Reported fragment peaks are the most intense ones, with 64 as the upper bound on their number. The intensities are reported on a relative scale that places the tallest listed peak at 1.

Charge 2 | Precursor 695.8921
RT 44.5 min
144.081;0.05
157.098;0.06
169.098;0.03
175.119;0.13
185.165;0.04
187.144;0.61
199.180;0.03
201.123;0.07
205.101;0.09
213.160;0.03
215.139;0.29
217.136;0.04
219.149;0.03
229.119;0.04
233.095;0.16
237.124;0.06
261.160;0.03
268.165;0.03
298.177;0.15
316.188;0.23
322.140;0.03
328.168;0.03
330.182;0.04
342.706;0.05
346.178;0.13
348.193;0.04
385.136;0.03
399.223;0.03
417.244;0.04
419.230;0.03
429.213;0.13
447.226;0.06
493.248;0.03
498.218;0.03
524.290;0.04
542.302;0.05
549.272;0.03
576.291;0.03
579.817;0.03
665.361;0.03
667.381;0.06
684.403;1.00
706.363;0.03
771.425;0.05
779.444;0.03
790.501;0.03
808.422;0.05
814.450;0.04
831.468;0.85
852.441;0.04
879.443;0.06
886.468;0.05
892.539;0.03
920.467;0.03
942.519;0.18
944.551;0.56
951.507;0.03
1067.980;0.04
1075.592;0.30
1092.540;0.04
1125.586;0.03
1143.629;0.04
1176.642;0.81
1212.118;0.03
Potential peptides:
* TITMLFPAVLER | 0.99
Molecular formula: C64H107N15O17S
Theoretical neutral mass: 1389.7690 Da
Error: +0.5 ppm
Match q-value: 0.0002
Neutral mass: 1389.770 Da
Marked peaks: 175.12 -> y1 | 417.24 -> y3 | 684.40 -> y6 | 342.71 -> y6^2 | 831.47 -> y7 | 944.55 -> y8 | 1075.59 -> y9 | 1176.64 -> y10 | 215.14 -> b2 | 316.19 -> b3 | 447.23 -> b4 | 667.38 -> y6-NH3 | 814.45 -> y7-NH3 | 579.82 -> y10-H2O^2 | 298.18 -> b3-H2O | 429.21 -> b4-H2O | 542.30 -> b5-H2O | 187.14 -> a2 | 419.23 -> a4 | 169.10 -> int PA | 185.17 -> int VL-CO | 205.10 -> int TM-CO | 213.16 -> int VL | 233.10 -> int TM | 261.16 -> int LF | 268.17 -> int PAV | 328.17 -> int ITM-H2O | 346.18 -> int ITM | 493.25 -> int TMLF

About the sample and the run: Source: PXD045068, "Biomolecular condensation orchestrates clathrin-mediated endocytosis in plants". The biological source of the sample is Arabidopsis thaliana. Digested with trypsin. For these measurements the instrument was Q Exactive.